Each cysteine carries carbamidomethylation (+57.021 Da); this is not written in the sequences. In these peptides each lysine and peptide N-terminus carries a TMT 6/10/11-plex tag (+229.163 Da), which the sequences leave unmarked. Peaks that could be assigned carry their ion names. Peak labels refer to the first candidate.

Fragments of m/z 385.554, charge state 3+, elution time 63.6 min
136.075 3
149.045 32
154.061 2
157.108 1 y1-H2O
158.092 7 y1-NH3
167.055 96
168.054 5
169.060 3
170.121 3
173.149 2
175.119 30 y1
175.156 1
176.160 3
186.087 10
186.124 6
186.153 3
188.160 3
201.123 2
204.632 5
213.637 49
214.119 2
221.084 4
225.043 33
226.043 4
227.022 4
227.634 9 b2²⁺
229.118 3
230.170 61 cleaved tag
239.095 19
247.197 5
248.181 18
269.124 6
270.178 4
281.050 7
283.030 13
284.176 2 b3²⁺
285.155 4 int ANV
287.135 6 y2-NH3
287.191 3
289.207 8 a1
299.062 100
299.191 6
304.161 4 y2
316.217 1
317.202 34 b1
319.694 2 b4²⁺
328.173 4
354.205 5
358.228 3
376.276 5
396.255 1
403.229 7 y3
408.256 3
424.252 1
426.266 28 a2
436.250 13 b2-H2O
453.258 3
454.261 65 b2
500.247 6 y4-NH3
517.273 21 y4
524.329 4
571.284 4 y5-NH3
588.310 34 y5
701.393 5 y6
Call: SHIANVER, firm
Molecular formula: C46[13C]4H84N15[15N]O15 | Theoretical neutral mass: 1153.6407 Da | Share of listed intensity explained: 42% | Bonds covered: 7 of 7 | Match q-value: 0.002 | Order not fixed by the main ion series: none

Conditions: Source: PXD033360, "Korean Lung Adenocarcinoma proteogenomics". The sample was obtained from Homo sapiens. Conditions of this sample: material: lung tissue; clinical group: never-smoker lung adenocarcinoma without EGFR or ALK alteration; extract: tryptic peptides, high-pH reversed-phase fraction, global proteome; fraction: 4. Protease used: trypsin. Peptides were fragmented with HCD and the spectra were recorded on Q Exactive.